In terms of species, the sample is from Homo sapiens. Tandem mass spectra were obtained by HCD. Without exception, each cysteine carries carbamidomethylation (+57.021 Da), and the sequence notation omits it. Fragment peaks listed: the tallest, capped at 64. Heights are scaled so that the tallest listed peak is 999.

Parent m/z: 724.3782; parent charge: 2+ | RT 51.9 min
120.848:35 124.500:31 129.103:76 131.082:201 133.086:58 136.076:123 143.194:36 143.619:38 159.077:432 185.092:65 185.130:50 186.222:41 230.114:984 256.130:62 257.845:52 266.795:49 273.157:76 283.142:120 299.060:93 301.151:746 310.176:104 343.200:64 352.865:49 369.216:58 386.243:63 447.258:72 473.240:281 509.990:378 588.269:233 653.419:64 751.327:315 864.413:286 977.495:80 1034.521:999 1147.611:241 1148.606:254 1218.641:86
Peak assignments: y8 1034.521 | b3 230.114 | b4 301.151 | b2 159.077 | y5 751.327 | y6 864.413 | y3 473.240 | y9 M+1 1148.606 | y9 1147.611 | y4 588.269 | a2 131.082 | imm. Y 136.076 | b4-H2O 283.142 | y2 310.176 | y10 1218.641 | y7 977.495 | y1-H2O 129.103 | a4 273.157 | int(GLLY) 447.258 | int(AL) 185.130
Interpretation: SAAALGLLYDYYK, probability 99%
Modified residues: none | Formula: C69H102N14O20 | Theoretical neutral mass: 1446.7395 Da | Precursor mass error: +1.6 ppm | Intensity explained: 82% | Backbone bonds with an ion: 10 of 12